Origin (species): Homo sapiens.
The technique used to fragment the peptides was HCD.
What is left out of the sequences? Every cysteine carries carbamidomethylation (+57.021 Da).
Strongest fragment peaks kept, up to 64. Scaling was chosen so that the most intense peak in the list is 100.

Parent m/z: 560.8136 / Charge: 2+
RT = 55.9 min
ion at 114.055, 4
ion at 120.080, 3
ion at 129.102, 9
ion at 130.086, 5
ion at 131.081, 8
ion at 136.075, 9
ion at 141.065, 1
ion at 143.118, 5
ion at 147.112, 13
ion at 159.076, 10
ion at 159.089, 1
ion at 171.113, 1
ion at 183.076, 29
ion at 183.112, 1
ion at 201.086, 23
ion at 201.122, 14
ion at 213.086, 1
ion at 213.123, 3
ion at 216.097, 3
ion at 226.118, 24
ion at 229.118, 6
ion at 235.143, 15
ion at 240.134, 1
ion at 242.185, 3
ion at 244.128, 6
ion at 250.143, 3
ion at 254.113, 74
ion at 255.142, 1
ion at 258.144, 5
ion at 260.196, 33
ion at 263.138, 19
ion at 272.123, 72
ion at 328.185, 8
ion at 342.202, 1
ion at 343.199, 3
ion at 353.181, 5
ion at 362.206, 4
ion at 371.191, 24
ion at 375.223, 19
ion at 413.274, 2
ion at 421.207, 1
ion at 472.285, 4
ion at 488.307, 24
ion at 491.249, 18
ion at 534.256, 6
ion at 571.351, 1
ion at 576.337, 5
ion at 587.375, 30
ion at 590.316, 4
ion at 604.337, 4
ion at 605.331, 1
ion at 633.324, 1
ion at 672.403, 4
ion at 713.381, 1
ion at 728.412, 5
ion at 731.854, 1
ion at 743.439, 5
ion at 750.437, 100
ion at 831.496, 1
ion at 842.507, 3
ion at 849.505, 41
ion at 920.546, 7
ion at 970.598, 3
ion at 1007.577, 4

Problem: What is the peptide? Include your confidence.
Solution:
1) [+42.0106]-ASAVYVLDLK (0.99)

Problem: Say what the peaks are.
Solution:
mz,ion
147.11,y1+
260.20,y2+
375.22,y3+
488.31,y4+
587.38,y5+
750.44,y6+
849.51,y7+
920.55,y8+
1007.58,y9+
114.06,b1+
201.09,b2+
272.12,b3+
371.19,b4+
534.26,b5+
633.32,b6+
129.10,y1-H2O+
130.09,y1-NH3+
242.19,y2-H2O+
831.50,y7-H2O+
183.08,b2-H2O+
254.11,b3-H2O+
353.18,b4-H2O+
244.13,a3+
343.20,a4+
605.33,a6+
131.08,SA-CO internal
141.07,SA-H2O internal
143.12,AV-CO internal
159.08,SA internal
171.11,AV internal
201.12,LD-CO internal
229.12,LD internal
235.14,VY-CO internal
240.13,SAV-H2O internal
258.14,SAV internal
263.14,VY internal
328.19,VLD internal
342.20,LDL internal
362.21,VYV internal
421.21,SAVY internal
491.25,YVLD internal
136.08,imm(Y)

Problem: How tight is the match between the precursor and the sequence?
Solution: The calculated m/z comes out at 560.8161, for an error of -4.4 ppm.

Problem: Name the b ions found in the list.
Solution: b1, b2, b3, b4, b5 and b6.

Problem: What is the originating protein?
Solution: AP-1 complex subunit mu-1 (AP1M1, Q9BXS5), residues 3 to 12.